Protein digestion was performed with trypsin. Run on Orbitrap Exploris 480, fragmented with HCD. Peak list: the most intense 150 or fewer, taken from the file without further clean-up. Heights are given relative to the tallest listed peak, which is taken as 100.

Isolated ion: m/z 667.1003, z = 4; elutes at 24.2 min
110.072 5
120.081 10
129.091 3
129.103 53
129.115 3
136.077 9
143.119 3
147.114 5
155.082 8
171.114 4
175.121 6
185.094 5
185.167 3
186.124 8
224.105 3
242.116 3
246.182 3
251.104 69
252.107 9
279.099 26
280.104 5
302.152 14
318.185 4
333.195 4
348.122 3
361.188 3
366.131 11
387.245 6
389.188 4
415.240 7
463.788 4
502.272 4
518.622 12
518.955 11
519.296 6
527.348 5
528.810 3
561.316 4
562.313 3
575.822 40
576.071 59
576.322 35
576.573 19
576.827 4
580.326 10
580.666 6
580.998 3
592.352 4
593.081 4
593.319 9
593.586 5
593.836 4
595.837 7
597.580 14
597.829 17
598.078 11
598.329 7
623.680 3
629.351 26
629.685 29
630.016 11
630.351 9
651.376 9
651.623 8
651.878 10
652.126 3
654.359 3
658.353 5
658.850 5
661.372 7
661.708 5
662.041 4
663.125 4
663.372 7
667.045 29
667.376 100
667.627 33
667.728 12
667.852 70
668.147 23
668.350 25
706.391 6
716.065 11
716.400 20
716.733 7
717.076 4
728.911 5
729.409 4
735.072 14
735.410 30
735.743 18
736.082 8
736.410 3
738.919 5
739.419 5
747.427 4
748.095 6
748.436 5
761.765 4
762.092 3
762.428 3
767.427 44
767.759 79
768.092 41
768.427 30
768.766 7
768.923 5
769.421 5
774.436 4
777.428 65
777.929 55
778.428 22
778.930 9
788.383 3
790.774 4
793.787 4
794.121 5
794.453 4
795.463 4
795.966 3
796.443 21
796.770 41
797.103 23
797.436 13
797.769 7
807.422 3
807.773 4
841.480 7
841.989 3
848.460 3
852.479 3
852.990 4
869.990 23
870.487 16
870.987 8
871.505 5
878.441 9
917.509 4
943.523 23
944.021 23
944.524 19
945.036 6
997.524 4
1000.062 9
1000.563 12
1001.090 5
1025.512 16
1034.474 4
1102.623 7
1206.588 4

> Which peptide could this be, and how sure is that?
  DYSPGFLFGKPGSEKEGAGTLPVRR, very high

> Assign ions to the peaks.
175.12 y1 | 527.35 y4 | 463.79 y9++ | 592.35 y11++ | 728.91 y14++ | 777.43 y15++ | 518.62 y15+++ | 841.48 y16++ | 561.32 y16+++ | 869.99 y17++ | 580.33 y17+++ | 943.52 y18++ | 629.35 y18+++ | 1000.06 y19++ | 716.07 y20+++ | 735.07 y21+++ | 767.43 y22+++ | 575.82 y22++++ | 796.44 y23+++ | 597.58 y23++++ | 279.10 b2 | 366.13 b3 | 519.30 y10-H2O++ | 348.12 b3-H2O | 251.10 a2 | 224.11 int SPG-H2O | 242.12 int SPG | 302.15 int PGF | 318.19 int GFL | 333.20 int FGK | 389.19 int SPGF | 415.24 int PGFL | 120.08 F immonium | 129.12 R immonium | 136.08 Y immonium | 252.11 a2 isotope | 280.10 b2 isotope | 518.96 y15+++ isotope | 576.07 y22++++ isotope | 576.32 y22++++ 2nd isotope | 576.57 y22++++ 3rd isotope | 597.83 y23++++ isotope | 598.08 y23++++ 2nd isotope | 598.33 y23++++ 3rd isotope | 629.69 y18+++ isotope | 630.02 y18+++ 2nd isotope | 630.35 y18+++ 3rd isotope | 716.40 y20+++ isotope | 716.73 y20+++ 2nd isotope | 729.41 y14++ isotope | 735.41 y21+++ isotope | 735.74 y21+++ 2nd isotope | 736.08 y21+++ 3rd isotope | 767.76 y22+++ isotope | 768.09 y22+++ 2nd isotope | 768.43 y22+++ 3rd isotope | 777.93 y15++ isotope | 778.43 y15++ 2nd isotope | 778.93 y15++ 3rd isotope | 796.77 y23+++ isotope | 797.10 y23+++ 2nd isotope | 797.44 y23+++ 3rd isotope | 841.99 y16++ isotope | 870.49 y17++ isotope | 870.99 y17++ 2nd isotope | 944.02 y18++ isotope | 944.52 y18++ 2nd isotope | 1000.56 y19++ isotope